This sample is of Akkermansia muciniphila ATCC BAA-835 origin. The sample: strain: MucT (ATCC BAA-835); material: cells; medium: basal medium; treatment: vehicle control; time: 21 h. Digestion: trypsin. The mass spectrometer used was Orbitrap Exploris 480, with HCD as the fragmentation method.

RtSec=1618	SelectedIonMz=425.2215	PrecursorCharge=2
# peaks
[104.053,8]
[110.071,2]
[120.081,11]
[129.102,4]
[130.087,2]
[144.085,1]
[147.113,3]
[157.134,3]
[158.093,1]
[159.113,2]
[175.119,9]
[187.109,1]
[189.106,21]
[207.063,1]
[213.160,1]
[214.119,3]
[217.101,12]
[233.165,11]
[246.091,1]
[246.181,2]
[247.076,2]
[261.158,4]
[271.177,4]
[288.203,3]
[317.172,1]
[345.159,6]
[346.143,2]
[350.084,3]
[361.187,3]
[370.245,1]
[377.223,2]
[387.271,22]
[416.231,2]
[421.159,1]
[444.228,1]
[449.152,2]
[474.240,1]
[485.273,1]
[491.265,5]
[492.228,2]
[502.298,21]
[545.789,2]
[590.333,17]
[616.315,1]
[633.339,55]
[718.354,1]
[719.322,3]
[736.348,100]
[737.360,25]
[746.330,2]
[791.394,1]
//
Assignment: ICMDVLR 99%
Theoretical neutral mass: 848.4248 Da | Backbone bonds with an ion: 6 of 6 | Protein: 3'-phosphate/5'-hydroxy nucleic acid ligase (Amuc_0909, B2UQK6) | Residues: 127-133 | Organism: Akkermansia muciniphila | Neutral mass: 848.428 Da | Residues the ladder does not order: none
Peak assignments:
mz,ion
736.348,y6
633.339,y5
387.271,y3
189.106,a2
502.298,y4
217.101,b2
175.119,y1
104.053,Imm-M
271.177,y2-NH3
350.084,int. CMD
288.203,y2
719.322,y6-NH3
449.152,int. CMDV
346.143,int. MDV
247.076,int. MD
317.172,y5^2
616.315,y5-NH3
370.245,y3-NH3
158.093,y1-NH3
485.273,y4-NH3
213.160,int. VL